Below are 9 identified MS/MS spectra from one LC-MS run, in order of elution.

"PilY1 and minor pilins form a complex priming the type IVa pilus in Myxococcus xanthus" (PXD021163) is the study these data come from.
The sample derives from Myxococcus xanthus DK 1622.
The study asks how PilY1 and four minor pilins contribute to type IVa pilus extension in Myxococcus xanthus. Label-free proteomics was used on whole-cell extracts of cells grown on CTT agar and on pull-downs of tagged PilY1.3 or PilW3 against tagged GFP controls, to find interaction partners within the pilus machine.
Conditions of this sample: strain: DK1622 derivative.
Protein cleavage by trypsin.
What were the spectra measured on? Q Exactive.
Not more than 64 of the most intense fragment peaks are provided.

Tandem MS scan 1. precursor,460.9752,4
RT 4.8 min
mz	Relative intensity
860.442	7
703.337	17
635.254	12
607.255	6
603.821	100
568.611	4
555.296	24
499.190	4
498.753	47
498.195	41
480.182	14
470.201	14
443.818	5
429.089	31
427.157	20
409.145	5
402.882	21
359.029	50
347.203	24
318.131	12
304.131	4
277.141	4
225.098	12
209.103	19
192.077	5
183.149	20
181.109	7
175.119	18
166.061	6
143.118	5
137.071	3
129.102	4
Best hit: HSSDAHPLHRPGSDTAR (99%)
Explained intensity: 74% | Order not fixed by the main ion series: S3-D4, H9-R10, P11-D14, T15-A16
Peaks accounted for: 175.12 -> y1, 347.20 -> y3, 703.34 -> y7, 498.75 -> y9++, 555.30 -> y10++, 603.82 -> y11++, 402.88 -> y11+++, 568.61 -> y16+++, 225.10 -> b2, 427.16 -> b4, 498.20 -> b5, 635.25 -> b6, 318.13 -> b6++, 409.15 -> b4-H2O, 480.18 -> b5-H2O, 470.20 -> a5, 607.26 -> a6, 181.11 -> internal-AH-CO, 209.10 -> internal-AH

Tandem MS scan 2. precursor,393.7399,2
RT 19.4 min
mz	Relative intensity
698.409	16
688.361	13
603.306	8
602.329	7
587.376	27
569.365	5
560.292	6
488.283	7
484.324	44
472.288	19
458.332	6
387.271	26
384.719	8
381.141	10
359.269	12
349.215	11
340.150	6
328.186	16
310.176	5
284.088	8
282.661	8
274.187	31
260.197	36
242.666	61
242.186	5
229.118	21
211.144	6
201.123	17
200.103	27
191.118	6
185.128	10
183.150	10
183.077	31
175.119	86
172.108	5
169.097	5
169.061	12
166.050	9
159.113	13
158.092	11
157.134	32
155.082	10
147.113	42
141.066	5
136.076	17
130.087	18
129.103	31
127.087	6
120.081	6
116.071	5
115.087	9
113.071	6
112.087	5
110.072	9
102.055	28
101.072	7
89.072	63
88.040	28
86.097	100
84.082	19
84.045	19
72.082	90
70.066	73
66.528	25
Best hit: AQEVVLK (99%)
Explained intensity: 42% | Order not fixed by the main ion series: A1-Q2
Peaks accounted for: 147.11 -> y1, 260.20 -> y2, 359.27 -> y3, 458.33 -> y4, 587.38 -> y5, 200.10 -> b2, 129.10 -> y1-H2O, 130.09 -> y1-NH3, 242.19 -> y2-H2O, 569.37 -> y5-H2O, 698.41 -> y6-NH3, 349.22 -> y6-H2O++, 183.08 -> b2-NH3, 172.11 -> a2, 310.18 -> internal-EVV-H2O, 328.19 -> internal-EVV, 72.08 -> immonium V, 84.05 -> immonium E-H2O, 84.08 -> immonium K-NH3, 86.10 -> immonium L/I, 101.07 -> immonium Q, 102.06 -> immonium E

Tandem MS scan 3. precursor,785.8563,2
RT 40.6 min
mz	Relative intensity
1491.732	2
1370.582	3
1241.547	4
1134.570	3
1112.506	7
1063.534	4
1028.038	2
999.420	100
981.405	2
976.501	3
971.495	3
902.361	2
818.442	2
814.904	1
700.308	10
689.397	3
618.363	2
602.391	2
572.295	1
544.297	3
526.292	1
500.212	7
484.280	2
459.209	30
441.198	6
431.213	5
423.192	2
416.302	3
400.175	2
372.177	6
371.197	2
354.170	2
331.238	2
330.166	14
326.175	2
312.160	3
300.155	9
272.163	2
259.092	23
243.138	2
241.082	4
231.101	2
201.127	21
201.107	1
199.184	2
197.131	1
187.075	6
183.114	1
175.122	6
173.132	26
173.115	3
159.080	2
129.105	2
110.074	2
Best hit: SIEEIPSDTTC(cam)YR (99%)
Explained intensity: 79% | Order not fixed by the main ion series: S1-I2, S7-D8, T9-Y12
Peaks accounted for: 175.12 -> y1, 700.31 -> y5, 902.36 -> y7, 999.42 -> y8, 500.21 -> y8++, 1112.51 -> y9, 1241.55 -> y10, 1370.58 -> y11, 201.13 -> b2, 330.17 -> b3, 459.21 -> b4, 572.30 -> b5, 981.41 -> y8-H2O, 183.11 -> b2-H2O, 312.16 -> b3-H2O, 441.20 -> b4-H2O, 173.13 -> a2, 431.21 -> a4, 544.30 -> a5, 241.08 -> internal-EE-H2O, 259.09 -> internal-EE, 372.18 -> internal-IEE

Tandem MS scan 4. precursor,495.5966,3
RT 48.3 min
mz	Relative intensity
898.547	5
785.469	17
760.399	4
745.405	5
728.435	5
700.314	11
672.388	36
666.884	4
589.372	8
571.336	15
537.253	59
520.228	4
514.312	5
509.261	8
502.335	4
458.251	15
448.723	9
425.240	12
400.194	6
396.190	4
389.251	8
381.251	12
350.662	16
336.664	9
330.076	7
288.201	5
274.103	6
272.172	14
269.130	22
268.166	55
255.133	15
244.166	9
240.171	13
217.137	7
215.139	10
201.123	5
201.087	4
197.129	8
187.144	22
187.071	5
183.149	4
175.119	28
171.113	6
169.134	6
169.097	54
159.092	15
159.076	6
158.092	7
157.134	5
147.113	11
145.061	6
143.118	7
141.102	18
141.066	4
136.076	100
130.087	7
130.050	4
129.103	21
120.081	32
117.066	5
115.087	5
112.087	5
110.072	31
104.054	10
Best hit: NREHYLTLWPR (99%)
Explained intensity: 52% | Order not fixed by the main ion series: N1-E3
Peaks accounted for: 175.12 -> y1, 272.17 -> y2, 458.25 -> y3, 571.34 -> y4, 672.39 -> y5, 785.47 -> y6, 400.19 -> b3, 537.25 -> b4, 269.13 -> b4++, 700.31 -> b5, 350.66 -> b5++, 158.09 -> y1-NH3, 520.23 -> b4-NH3, 448.72 -> b7-H2O++, 509.26 -> a4, 187.14 -> internal-LT-CO, 197.13 -> internal-LT-H2O, 215.14 -> internal-LT, 110.07 -> immonium H, 112.09 -> immonium R-NH3, 136.08 -> immonium Y, 159.09 -> immonium W

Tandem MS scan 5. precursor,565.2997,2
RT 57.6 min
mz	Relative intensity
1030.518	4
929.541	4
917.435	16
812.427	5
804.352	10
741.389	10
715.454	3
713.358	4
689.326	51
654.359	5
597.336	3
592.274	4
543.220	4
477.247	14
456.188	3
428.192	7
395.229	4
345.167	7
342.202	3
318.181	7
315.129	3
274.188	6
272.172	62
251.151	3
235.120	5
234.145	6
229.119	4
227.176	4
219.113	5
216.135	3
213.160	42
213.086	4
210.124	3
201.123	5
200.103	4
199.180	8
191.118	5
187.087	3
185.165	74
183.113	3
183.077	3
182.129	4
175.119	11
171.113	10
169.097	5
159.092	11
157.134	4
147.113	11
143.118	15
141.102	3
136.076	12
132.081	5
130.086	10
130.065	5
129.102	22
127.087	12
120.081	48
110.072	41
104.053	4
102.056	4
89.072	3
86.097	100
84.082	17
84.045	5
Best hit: GIFASGPLDPR (90%)
Explained intensity: 35% | Order not fixed by the main ion series: G1-I2, P7-D9
Peaks accounted for: 175.12 -> y1, 272.17 -> y2, 597.34 -> y5, 654.36 -> y6, 741.39 -> y7, 812.43 -> y8, 171.11 -> b2, 318.18 -> b3, 143.12 -> a2, 86.10 -> immonium L/I, 120.08 -> immonium F

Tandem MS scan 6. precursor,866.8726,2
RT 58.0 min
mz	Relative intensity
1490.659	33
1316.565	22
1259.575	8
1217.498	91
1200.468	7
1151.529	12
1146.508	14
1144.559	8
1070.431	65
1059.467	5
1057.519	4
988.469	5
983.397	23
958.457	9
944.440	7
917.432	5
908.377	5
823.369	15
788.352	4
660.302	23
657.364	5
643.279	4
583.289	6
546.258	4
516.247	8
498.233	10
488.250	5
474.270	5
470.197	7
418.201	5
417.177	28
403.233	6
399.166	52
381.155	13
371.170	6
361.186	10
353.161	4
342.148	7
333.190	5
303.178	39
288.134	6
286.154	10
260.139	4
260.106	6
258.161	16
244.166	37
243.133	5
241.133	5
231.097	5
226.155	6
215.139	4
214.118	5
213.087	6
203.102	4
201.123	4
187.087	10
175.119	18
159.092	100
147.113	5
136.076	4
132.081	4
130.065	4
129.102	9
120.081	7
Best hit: ETWVFSC(cam)YNQDQR (99%)
Explained intensity: 64% | Order not fixed by the main ion series: E1-T2
Peaks accounted for: 175.12 -> y1, 303.18 -> y2, 418.20 -> y3, 546.26 -> y4, 660.30 -> y5, 823.37 -> y6, 983.40 -> y7, 1070.43 -> y8, 1217.50 -> y9, 1316.57 -> y10, 231.10 -> b2, 417.18 -> b3, 516.25 -> b4, 286.15 -> y2-NH3, 643.28 -> y5-NH3, 1200.47 -> y9-NH3, 213.09 -> b2-H2O, 399.17 -> b3-H2O, 498.23 -> b4-H2O, 203.10 -> a2, 488.25 -> a4, 260.14 -> internal-TW-CO, 288.13 -> internal-TW, 120.08 -> immonium F, 136.08 -> immonium Y, 159.09 -> immonium W

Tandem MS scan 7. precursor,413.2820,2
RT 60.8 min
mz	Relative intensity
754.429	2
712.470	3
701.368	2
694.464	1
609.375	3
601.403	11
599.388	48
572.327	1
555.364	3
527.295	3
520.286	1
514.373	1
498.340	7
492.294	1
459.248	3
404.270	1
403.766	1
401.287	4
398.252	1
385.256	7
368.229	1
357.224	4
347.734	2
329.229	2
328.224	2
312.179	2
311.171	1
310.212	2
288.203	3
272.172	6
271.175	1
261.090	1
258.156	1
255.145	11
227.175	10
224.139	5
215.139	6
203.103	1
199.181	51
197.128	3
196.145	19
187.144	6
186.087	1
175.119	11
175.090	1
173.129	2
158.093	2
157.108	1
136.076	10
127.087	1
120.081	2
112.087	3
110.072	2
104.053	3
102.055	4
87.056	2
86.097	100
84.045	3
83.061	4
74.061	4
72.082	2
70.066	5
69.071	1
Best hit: LITLLPR (90%) / LLTLIPR (10%)
I/L variants: identical fragment masses.
Explained intensity: 71% | Order not fixed by the main ion series: none
Peaks accounted for (best match): 175.12 -> y1, 272.17 -> y2, 385.26 -> y3, 498.34 -> y4, 599.39 -> y5, 712.47 -> y6, 227.18 -> b2, 328.22 -> b3, 157.11 -> y1-H2O, 158.09 -> y1-NH3, 255.15 -> y2-NH3, 368.23 -> y3-NH3, 694.46 -> y6-H2O, 347.73 -> y6-H2O++, 310.21 -> b3-H2O, 199.18 -> a2, 187.14 -> internal-IT-CO, 197.13 -> internal-IT-H2O, 215.14 -> internal-IT, 70.07 -> immonium P, 74.06 -> immonium T, 86.10 -> immonium L/I, 112.09 -> immonium R-NH3
Further peaks fit a co-eluting peptide: RTVYTEAMEIFHR [z=4] - 258.16 -> b2, 312.18 -> y2, 357.22 -> b3, 459.25 -> y3, 520.29 -> b4, 572.33 -> y4

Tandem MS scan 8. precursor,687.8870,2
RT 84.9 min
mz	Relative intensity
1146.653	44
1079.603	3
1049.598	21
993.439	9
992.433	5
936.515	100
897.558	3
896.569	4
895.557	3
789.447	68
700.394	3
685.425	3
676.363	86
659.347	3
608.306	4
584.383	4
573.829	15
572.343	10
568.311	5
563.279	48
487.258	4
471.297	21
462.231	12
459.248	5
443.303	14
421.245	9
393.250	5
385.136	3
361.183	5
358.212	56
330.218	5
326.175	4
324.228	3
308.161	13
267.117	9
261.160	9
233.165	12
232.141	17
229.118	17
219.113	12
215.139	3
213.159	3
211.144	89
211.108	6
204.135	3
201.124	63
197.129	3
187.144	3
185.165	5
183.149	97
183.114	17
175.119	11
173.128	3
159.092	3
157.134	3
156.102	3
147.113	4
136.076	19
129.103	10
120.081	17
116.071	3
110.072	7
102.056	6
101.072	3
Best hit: EVPLFIITTEGR (99%)
Explained intensity: 82% | Order not fixed by the main ion series: E1-V2
Peaks accounted for: 175.12 -> y1, 232.14 -> y2, 361.18 -> y3, 462.23 -> y4, 563.28 -> y5, 676.36 -> y6, 789.45 -> y7, 936.52 -> y8, 1049.60 -> y9, 1146.65 -> y10, 573.83 -> y10++, 229.12 -> b2, 326.18 -> b3, 211.11 -> b2-H2O, 308.16 -> b3-H2O, 421.25 -> b4-H2O, 568.31 -> b5-H2O, 102.06 -> a1, 201.12 -> a2, 183.15 -> internal-PL-CO, 187.14 -> internal-IT-CO, 197.13 -> internal-VP, 211.14 -> internal-PL, 215.14 -> internal-IT, 233.17 -> internal-LF-CO, 261.16 -> internal-LF, 358.21 -> internal-PLF, 471.30 -> internal-PLFI, 584.38 -> internal-PLFII, 685.43 -> internal-PLFIIT, 120.08 -> immonium F

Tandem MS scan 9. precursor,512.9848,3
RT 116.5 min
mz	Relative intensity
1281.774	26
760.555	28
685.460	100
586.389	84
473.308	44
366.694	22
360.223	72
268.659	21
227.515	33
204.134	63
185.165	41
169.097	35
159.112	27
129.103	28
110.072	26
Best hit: VSDIGPGLLVLLGVGK (90%)
Explained intensity: 70% | Order not fixed by the main ion series: V1-L9, G13-V14, G15-K16
Peaks accounted for: 204.13 -> y2, 360.22 -> y4, 473.31 -> y5, 586.39 -> y6, 685.46 -> y7, 129.10 -> y1-H2O, 169.10 -> b2-H2O, 159.11 -> a2